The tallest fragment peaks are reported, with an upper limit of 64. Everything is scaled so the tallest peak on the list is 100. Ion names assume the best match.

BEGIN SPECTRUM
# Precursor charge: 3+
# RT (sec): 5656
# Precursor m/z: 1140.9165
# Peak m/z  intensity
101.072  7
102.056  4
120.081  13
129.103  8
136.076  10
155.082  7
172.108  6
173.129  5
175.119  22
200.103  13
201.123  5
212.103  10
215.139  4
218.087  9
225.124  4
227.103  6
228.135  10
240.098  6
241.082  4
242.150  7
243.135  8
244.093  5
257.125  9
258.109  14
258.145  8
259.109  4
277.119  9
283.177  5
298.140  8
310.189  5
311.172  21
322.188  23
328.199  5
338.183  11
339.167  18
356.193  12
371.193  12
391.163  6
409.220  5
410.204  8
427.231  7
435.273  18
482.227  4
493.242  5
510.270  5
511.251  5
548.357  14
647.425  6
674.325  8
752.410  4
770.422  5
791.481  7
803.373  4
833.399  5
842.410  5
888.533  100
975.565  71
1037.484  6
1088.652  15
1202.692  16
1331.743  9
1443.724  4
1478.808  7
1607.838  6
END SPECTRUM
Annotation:
101.07	a1
102.06	immonium E
120.08	immonium F
136.08	immonium Y
155.08	GP internal
172.11	a2
173.13	LS-CO internal
175.12	y1
200.10	b2
201.12	LS internal
212.10	PN internal
215.14	EI-CO internal
225.12	EI-H2O internal
228.14	NL internal
240.10	b3-NH3
242.15	IQ internal
243.14	EI internal
244.09	NE internal
257.13	b3
258.11	QE internal
259.11	EF-H2O internal
277.12	EF internal
322.19	y2
328.20	a4
338.18	b4-H2O
339.17	b4-NH3
356.19	b4
371.19	IQE internal
391.16	FEN internal
409.22	b5-H2O
410.20	b5-NH3
427.23	b5
435.27	y3
510.27	b6-H2O
511.25	b6-NH3
548.36	y4
647.43	y5
752.41	b7-H2O
770.42	b7
791.48	y7
842.41	b15-NH3++
888.53	y8
975.57	y9
1088.65	y10
1202.69	y11
1331.74	y12
1443.72	b13
1478.81	y13
1607.84	y14
Peptide: QAGVATK[GG]GPNEYIQEIEFENLSPGSVIIFR - near certain, 99%
Mods: a diglycine remnant of ubiquitin on K7; Matched intensity: 85%; Backbone bonds with an ion: 19 of 29; Source protein: Glycogen debranching enzyme (AGL, P35573); Order taken from the database: Q1-A2, T6-K7, G8-I13, Q14-I16, G24-S25

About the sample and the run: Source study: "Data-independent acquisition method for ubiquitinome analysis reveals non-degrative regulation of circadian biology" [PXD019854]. Derived from Homo sapiens. Experimental condition: strain: U2OS; material: cells; treatment: MG132 (proteasome inhibitor); dose: 10 µM; time: 4 h; medium: DMEM with 10% fetal bovine serum; extract: diGly (K-ε-GG) antibody enrichment; fraction: pool P1. Cleavage enzyme: trypsin. Note that the data were acquired on Q Exactive with HCD fragmentation.